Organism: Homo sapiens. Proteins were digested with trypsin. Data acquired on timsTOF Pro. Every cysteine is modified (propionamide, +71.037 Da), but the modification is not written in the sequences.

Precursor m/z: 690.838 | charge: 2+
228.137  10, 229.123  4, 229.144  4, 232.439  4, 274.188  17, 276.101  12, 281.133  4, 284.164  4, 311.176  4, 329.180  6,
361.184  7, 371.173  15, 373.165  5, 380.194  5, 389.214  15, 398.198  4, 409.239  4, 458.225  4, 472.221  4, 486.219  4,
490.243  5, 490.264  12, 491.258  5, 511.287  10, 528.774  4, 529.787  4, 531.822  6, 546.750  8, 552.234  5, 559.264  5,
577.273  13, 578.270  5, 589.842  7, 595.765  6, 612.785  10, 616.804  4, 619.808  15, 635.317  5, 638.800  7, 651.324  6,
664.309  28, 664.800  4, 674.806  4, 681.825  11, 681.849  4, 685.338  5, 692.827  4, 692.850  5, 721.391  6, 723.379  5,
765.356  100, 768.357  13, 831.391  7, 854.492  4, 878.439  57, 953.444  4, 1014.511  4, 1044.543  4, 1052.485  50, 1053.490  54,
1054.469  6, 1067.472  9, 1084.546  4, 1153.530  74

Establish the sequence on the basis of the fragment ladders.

Taking the precursor at m/z 690.838 with its charge of 2+, we get a neutral mass of 1379.661 Da.

Take water plus a proton (19.018) as the start and read the y series from the C-terminus:
y2 274.188: +255.170 = possibly R + V (order not shown)
y3 389.214: +115.026 = D
y4 490.264: +101.050 = T
y5 664.309: +174.045 = C(+71.04)
y6 765.356: +101.047 = T
y7 878.439: +113.083 = L/I
y8 1052.485: +174.046 = C(+71.04)
y9 1153.530: +101.045 = T
Last y ion to MH+: 227.14 = possibly A + R, or L/I + N, or Q + V (order not shown)

Beginning at a proton (1.007), read the b ions from the N-terminus:
b2 228.137: +227.130 = possibly A + R, or L/I + N, or Q + V (order not shown)
b3 329.180: +101.043 = T

Result: <227.130>TCLTCTD<255.170>, incomplete where a mass is shown. L stands for leucine or isoleucine, which have the same mass.

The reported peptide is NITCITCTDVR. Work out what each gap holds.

227.130 Da is NI, whose residues add up to 227.127.
255.170 Da is VR, whose residues add up to 255.170.
Calculated mass 1379.654 Da; observed 1379.661 Da.

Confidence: 99%
What each peak is: y6+ 765.36; y9+ 1153.53; y7+ 878.44; y8+ iso1 1053.49; y8+ 1052.49; y5+ 664.31; y2+ 274.19; y3+ 389.21; y9++ 577.27; int TC 276.10; y4+ 490.26; p-H2O++ 681.83; b2+ 228.14; b3+ 329.18; b3-H2O+ 311.18